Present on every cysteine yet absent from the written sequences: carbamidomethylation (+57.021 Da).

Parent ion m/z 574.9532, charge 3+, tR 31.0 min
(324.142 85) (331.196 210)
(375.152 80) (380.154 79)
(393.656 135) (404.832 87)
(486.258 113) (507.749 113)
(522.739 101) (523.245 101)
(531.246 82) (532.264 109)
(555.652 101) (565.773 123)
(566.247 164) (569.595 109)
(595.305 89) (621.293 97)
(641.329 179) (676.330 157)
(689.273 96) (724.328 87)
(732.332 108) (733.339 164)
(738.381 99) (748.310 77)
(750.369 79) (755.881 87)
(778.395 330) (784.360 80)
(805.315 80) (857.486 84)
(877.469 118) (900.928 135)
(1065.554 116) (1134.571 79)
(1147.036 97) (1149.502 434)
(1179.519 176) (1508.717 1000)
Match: TLASSEAWVHFYPSK
Probability: 0.99
Also possible: none in contention
Modified residues: none; Calculated mass: 1721.8413 Da; Precursor mass error: -2.1 ppm; Share of listed intensity explained: 36%; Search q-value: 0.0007
Assigned peaks: 331.196 is y3, 375.152 is int. ASSE, 532.264 is y8(2+), 641.329 is y5, 778.395 is y6, 877.469 is y7, 1134.571 is y9, 1508.717 is y13

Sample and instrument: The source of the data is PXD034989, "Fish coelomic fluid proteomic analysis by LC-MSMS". Protease for the digest: trypsin. Spectrometer: timsTOF Pro.